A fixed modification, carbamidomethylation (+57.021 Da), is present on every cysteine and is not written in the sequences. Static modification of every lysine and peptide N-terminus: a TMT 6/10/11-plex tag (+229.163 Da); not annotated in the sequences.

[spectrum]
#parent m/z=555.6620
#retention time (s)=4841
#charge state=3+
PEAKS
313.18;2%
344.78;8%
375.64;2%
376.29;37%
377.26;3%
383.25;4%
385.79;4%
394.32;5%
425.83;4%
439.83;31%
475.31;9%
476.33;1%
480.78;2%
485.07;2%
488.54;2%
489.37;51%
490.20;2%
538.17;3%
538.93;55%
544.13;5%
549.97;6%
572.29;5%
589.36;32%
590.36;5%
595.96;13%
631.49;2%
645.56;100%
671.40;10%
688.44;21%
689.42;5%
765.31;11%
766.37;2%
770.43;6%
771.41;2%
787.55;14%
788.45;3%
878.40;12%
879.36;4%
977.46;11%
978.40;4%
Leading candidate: GSYNNIVVNVK (confidence 0.99)
Formula: C69[13C]8H127N17[15N]2O21
Monoisotopic mass: 1663.9663 Da
Mass error: -1.3 ppm
Explained intensity: 93%
Neutral mass: 1663.964 Da
Assigned peaks: 645.56 (b(10)^2+), 538.93 (b(8)^2+), 489.37 (b(7)^2+), 376.29 (y(1)), 589.36 (y(3)), 439.83 (b(6)^2+), 688.44 (y(4)), 787.55 (y(5)), 595.96 (b(9)^2+), 878.40 (b(6)), 977.46 (b(7)), 765.31 (b(5)), 671.40 (y(4)-NH3), 475.31 (y(2)), 344.78 (y(4)^2+), 770.43 (y(5)-NH3), 590.36 (y(3) M+1), 689.42 (y(4) M+1), 394.32 (y(5)^2+), 572.29 (y(3)-NH3), 383.25 (b(5)^2+), 978.40 (b(7) M+1), 879.36 (b(6) M+1), 788.45 (y(5) M+1), 377.26 (y(1) M+1), 766.37 (b(5) M+1), 771.41 (y(5)-NH3 M+1), 476.33 (y(2) M+1)

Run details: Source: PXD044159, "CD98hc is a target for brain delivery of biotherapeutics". The sample material stems from Homo sapiens. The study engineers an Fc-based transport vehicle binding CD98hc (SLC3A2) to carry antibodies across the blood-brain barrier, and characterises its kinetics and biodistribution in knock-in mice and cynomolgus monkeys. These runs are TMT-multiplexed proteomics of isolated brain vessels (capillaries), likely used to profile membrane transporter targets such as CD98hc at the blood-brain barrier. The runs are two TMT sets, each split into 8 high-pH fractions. Digestion: trypsin. Fragmentation by CID; spectra measured on Orbitrap Fusion. Low-resolution MS/MS; allow 0.5 m/z on fragment masses.